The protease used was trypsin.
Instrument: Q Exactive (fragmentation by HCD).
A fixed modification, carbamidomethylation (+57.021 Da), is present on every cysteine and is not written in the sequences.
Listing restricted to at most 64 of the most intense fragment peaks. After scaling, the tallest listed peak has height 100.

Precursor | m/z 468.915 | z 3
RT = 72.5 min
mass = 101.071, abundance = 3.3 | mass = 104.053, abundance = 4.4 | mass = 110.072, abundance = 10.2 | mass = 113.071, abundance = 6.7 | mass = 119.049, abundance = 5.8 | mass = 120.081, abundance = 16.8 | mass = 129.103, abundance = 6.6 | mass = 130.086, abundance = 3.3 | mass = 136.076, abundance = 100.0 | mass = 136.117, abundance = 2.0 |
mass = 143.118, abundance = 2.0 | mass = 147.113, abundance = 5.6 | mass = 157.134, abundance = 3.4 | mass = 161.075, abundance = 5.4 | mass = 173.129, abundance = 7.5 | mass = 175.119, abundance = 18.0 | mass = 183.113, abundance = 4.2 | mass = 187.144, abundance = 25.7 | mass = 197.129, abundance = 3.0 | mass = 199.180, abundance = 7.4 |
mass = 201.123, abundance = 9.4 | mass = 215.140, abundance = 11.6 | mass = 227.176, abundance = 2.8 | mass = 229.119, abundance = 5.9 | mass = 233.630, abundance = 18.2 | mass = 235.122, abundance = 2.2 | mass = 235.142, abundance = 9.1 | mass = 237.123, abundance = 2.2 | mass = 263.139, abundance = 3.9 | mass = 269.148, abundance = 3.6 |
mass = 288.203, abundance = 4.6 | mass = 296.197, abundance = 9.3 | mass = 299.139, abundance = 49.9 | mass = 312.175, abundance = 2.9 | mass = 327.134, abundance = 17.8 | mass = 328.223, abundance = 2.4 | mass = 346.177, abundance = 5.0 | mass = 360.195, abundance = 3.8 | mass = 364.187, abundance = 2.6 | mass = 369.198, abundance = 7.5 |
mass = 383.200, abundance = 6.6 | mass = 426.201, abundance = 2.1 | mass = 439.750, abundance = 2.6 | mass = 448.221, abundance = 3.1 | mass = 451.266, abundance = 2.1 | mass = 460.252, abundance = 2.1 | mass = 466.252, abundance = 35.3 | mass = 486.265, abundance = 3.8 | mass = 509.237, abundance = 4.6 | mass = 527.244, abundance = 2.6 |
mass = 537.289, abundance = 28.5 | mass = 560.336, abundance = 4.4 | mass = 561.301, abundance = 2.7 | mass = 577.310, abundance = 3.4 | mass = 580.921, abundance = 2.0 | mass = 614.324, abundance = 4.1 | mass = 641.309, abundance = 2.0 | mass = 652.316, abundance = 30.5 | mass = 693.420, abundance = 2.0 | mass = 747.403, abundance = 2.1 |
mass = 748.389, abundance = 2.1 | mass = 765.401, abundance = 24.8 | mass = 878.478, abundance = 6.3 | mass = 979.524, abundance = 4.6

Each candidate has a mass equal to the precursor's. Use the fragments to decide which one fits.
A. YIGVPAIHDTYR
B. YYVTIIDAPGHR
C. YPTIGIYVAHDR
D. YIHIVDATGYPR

B, peptide YYVTIIDAPGHR.

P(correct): 0.99
Ion assignments:
136.08  imm(Y)
299.14  a2
466.25  y4
652.32  y6
537.29  y5
187.14  int. TI-CO
765.40  y7
233.63  y4²⁺
175.12  y1
327.13  b2
215.14  int. TI
110.07  imm(H)
201.12  int. VT
235.14  int. YV-CO
173.13  int. VT-CO
369.20  y3
199.18  int. II-CO
383.20  y7²⁺
878.48  y8
229.12  int. ID
346.18  int. YVT-H2O
979.52  y9
509.24  b4-H2O
183.11  int. VT-H2O
263.14  int. YV
269.15  y5²⁺
197.13  int. TI-H2O
312.18  y2
227.18  int. II
439.75  y8²⁺
527.24  b4
364.19  int. YVT
328.22  int. TII
426.20  b3